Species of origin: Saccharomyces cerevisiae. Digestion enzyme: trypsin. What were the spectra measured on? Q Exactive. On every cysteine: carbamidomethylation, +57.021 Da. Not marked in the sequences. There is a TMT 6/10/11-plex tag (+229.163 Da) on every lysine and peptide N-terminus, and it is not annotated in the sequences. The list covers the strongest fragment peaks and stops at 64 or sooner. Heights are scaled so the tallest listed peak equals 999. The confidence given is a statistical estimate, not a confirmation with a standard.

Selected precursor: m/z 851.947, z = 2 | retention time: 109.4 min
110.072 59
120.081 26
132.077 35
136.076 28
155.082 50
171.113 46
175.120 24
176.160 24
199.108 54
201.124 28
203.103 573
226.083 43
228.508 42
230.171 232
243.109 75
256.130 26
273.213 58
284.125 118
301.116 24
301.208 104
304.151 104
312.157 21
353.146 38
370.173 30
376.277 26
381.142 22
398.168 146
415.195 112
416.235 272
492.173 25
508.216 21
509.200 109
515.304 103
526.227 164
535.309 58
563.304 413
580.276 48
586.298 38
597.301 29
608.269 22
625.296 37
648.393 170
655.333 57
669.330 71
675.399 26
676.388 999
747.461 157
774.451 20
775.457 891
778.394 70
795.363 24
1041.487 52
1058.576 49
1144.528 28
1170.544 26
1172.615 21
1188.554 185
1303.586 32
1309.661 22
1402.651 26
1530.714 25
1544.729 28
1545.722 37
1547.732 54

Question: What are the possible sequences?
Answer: ADFLVPGENQVTPS - 99%

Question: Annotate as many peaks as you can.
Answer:
120.081 imm F
155.082 internal PG
171.113 internal TP-28
199.108 internal TP
201.124 internal VT
203.103 y2
230.171 intact tag
243.109 internal NQ
273.213 a1
284.125 internal PGE
301.116 internal GEN
301.208 b1
304.151 y3
398.168 internal PGEN
416.235 b2
526.227 internal PGENQ
535.309 a3
563.304 b3
625.296 internal PGENQV
648.393 a4
676.388 b4
747.461 a5
775.457 b5
1058.576 b8
1172.615 b9

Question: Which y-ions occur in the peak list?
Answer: y2 and y3.

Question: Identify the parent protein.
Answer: Protein translocation protein SEC63 (SEC63, P14906), residues 433 to 446.

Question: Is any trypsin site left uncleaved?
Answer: It has none.